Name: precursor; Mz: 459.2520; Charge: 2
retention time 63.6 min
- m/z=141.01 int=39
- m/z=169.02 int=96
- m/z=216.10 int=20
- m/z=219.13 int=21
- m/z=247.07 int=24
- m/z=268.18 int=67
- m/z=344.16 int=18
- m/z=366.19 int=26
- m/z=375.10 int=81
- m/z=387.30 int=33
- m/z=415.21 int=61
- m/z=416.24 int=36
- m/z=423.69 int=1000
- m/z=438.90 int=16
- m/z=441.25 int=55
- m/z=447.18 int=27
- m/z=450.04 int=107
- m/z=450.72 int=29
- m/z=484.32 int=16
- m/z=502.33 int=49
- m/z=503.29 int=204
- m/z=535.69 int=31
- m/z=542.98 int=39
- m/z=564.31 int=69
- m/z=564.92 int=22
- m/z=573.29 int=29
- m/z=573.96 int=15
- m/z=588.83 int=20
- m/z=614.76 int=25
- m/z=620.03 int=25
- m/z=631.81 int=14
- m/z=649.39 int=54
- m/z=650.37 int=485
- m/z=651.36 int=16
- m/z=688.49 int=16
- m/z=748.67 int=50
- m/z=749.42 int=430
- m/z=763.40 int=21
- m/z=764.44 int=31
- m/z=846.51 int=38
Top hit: APVFSFNK[+8.0142] (0.99)
Calculated mass: 916.4898 Da
Cleavages seen: 7 of 7
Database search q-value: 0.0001
Protein: Carbamoyl phosphate synthase large chain (carB, A6QGA4)
Protein positions: 885-892
Neutral mass: 916.489 Da
Interpreted peaks:
169.02: b2
268.18: b3
375.10: y6^2
387.30: a4
415.21: b4
416.24: y3
423.69: y7^2
450.04: parent-H2O^2
484.32: b5-H2O
502.33: b5
503.29: y4
649.39: b6
650.37: y5
651.36: y5 iso1
749.42: y6
763.40: b7
846.51: y7

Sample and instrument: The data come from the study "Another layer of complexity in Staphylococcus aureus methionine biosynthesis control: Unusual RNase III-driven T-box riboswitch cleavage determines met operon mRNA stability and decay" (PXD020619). Sample species: Staphylococcus aureus subsp. aureus str. Newman. Digestion protease: trypsin. Peptide fragmentation: CID. Expect fragment mass errors of up to 0.5 m/z.